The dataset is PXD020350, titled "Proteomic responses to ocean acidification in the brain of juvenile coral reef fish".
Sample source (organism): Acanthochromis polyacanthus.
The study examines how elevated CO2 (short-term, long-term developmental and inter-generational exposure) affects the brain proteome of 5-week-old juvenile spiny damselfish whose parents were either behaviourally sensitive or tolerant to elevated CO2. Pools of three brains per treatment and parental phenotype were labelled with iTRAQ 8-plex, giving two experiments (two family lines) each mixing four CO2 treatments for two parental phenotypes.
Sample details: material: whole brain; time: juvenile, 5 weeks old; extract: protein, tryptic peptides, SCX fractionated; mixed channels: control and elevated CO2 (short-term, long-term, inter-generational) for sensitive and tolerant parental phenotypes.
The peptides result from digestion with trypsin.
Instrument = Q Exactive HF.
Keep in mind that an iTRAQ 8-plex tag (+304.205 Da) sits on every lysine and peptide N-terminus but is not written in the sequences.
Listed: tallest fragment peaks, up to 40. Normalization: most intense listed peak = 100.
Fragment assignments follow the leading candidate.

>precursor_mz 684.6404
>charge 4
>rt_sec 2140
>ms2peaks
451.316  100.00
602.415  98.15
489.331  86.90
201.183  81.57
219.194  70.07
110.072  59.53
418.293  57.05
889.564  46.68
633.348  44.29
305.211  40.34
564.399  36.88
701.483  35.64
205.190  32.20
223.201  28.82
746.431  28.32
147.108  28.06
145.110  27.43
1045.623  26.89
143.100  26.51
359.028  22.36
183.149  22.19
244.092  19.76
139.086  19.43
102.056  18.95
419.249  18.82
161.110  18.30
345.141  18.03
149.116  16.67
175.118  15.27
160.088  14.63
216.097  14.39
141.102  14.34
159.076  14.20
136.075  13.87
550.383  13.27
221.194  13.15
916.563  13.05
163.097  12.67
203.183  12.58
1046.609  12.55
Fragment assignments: 102.056 imm. E | 110.072 imm. H | 159.076 int. TG | 216.097 int. TGG | 244.092 int. GGE | 305.211 cleaved tag | 345.141 int. TGGE | 418.293 b1+ | 451.316 y1+ | 489.331 b2+ | 550.383 y2+ | 602.415 b3+ | 701.483 b4+ | 889.564 y5+ | 916.563 b7+ | 1045.623 b8+
Candidate peptides:
  LALVTGGEITSTFDHPELVK 0.90
Elemental formula: C110[13C]14H203N29[15N]2O37 | Calculated monoisotopic mass: 2734.5367 Da | Precursor error: -1.5 ppm | Bonds covered: 9 of 19 | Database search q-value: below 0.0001